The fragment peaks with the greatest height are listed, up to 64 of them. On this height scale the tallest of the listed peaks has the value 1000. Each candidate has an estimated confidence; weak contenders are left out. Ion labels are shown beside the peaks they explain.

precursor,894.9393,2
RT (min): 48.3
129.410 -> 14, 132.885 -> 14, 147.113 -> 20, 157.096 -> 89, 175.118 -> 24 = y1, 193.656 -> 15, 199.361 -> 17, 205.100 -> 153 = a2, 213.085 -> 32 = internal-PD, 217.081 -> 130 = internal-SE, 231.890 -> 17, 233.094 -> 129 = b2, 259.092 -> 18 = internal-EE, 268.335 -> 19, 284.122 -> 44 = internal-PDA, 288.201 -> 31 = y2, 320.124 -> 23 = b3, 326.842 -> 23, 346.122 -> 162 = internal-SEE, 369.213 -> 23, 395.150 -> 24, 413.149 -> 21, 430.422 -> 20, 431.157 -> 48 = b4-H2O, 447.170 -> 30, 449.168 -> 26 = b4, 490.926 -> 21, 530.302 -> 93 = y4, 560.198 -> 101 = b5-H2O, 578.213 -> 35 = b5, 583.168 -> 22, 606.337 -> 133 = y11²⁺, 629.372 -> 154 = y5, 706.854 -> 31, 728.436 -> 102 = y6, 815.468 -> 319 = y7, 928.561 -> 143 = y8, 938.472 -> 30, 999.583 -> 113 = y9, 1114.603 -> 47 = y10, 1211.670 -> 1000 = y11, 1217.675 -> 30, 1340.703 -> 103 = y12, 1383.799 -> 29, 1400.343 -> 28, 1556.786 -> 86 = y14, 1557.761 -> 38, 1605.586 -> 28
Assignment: TMSEEPDALSVVNQLR (near certain, 99%)
Modifications: none
Chemical formula: C74H125N21O28S
Calculated monoisotopic mass: 1787.8724 Da
Error: -4.6 ppm
Explained intensity: 84%
Protein match: Armadillo repeat-containing protein 1 (ARMC1, Q9NVT9)
Position in protein: 7-22
Species: Homo sapiens
Observed mass: 1787.864 Da
Order not fixed by the main ion series: T1-M2, N13-Q14

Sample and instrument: The sample analysed here came from Homo sapiens. Tandem mass spectra were obtained by HCD.